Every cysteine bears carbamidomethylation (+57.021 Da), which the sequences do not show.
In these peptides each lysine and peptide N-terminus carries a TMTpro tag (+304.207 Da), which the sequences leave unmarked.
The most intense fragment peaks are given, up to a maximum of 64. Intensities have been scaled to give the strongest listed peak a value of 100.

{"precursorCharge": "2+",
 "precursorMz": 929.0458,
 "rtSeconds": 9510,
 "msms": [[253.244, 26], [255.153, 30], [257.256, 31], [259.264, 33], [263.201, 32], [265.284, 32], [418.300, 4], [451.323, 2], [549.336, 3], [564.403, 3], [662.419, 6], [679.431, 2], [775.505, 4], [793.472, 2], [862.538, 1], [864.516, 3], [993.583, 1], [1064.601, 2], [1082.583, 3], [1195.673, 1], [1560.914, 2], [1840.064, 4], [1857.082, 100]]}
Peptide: LMLISMANDLK
Estimated confidence: 90%
Not ruled out: nothing close
Modified residues: only the fixed ones
Elemental formula: C70[13C]14H147N15[15N]4O22S2
Monoisotopic mass: 1856.0761 Da
Precursor error: +0.5 ppm
Marked peaks:
451.323 → y1
564.403 → y2
679.431 → y3
793.472 → y4
864.516 → y5
1082.583 → y7
1195.673 → y8
418.300 → b1
549.336 → b2
662.419 → b3
775.505 → b4
862.538 → b5
993.583 → b6
1064.601 → b7
1857.082 → precursor

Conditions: The sample derives from Cricetulus griseus. Sample conditions: run type: fraction series; strain: CHO-K1 GS; material: cells; extract: tryptic peptides, high pH reversed-phase fraction; fraction: fraction 4. Enzyme: trypsin. Mass spectrometer: timsTOF Pro.